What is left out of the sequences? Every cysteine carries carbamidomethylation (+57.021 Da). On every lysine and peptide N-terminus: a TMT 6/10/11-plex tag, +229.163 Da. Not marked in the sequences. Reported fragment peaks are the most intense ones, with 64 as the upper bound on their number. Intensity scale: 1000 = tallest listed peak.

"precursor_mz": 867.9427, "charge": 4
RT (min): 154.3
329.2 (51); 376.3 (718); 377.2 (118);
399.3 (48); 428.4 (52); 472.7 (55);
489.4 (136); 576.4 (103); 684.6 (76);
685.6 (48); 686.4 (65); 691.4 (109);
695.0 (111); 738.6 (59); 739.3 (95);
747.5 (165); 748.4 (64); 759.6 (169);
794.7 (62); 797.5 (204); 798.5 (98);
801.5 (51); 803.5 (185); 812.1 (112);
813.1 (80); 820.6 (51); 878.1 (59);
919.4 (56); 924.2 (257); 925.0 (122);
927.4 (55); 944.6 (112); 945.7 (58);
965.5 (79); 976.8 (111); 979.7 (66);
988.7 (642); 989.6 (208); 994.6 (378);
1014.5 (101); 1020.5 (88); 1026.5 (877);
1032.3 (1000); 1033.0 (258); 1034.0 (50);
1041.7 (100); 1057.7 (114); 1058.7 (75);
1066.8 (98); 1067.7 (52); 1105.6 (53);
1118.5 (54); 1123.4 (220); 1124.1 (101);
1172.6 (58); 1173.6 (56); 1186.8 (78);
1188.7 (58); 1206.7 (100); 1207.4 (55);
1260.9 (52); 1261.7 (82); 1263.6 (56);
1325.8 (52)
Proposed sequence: VVAGQIFLDSEESELESSIQEEEDSLK (confidence 99%)
Calculated mass: 3467.7449 Da | Precursor error: -0.9 ppm | Explained intensity: 53% | Bond coverage: 16 of 26 | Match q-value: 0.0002 | From protein: Protein sel-1 homolog 1 (SEL1L, Q9UBV2) | Taxon: Homo sapiens
Fragment assignments:
329.2 (51) [b1]; 376.3 (718) [y1]; 377.2 (118) [y1 isotope];
399.3 (48) [unassigned]; 428.4 (52) [b2]; 472.7 (55) [unassigned];
489.4 (136) [y2]; 576.4 (103) [y3]; 684.6 (76) [unassigned];
685.6 (48) [unassigned]; 686.4 (65) [unassigned]; 691.4 (109) [y4];
695.0 (111) [b11++ or y10-H2O++]; 738.6 (59) [unassigned]; 739.3 (95) [unassigned];
747.5 (165) [y11++]; 748.4 (64) [unassigned]; 759.6 (169) [b12++];
794.7 (62) [unassigned]; 797.5 (204) [b6]; 798.5 (98) [b6 isotope];
801.5 (51) [unassigned]; 803.5 (185) [unassigned]; 812.1 (112) [y12++];
813.1 (80) [unassigned]; 820.6 (51) [y5]; 878.1 (59) [unassigned];
919.4 (56) [unassigned]; 924.2 (257) [b15++ or y14-H2O++]; 925.0 (122) [unassigned];
927.4 (55) [unassigned]; 944.6 (112) [b7]; 945.7 (58) [b7 isotope];
965.5 (79) [unassigned]; 976.8 (111) [y15++]; 979.7 (66) [unassigned];
988.7 (642) [b16++]; 989.6 (208) [unassigned]; 994.6 (378) [unassigned];
1014.5 (101) [unassigned]; 1020.5 (88) [unassigned]; 1026.5 (877) [unassigned];
1032.3 (1000) [b17++]; 1033.0 (258) [unassigned]; 1034.0 (50) [unassigned];
1041.7 (100) [unassigned]; 1057.7 (114) [b8]; 1058.7 (75) [b8 isotope];
1066.8 (98) [b18-H2O++]; 1067.7 (52) [unassigned]; 1105.6 (53) [y17++];
1118.5 (54) [unassigned]; 1123.4 (220) [unassigned]; 1124.1 (101) [unassigned];
1172.6 (58) [b9]; 1173.6 (56) [unassigned]; 1186.8 (78) [unassigned];
1188.7 (58) [unassigned]; 1206.7 (100) [y19++ or y8]; 1207.4 (55) [unassigned];
1260.9 (52) [unassigned]; 1261.7 (82) [unassigned]; 1263.6 (56) [unassigned];
1325.8 (52) [unassigned]

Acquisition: Taxonomy: Homo sapiens. Experimental condition: fraction: 17. The peptides result from digestion with trypsin. Fragment spectra were generated by CID and measured on Orbitrap Fusion Lumos. Fragment tolerance: 0.5 m/z.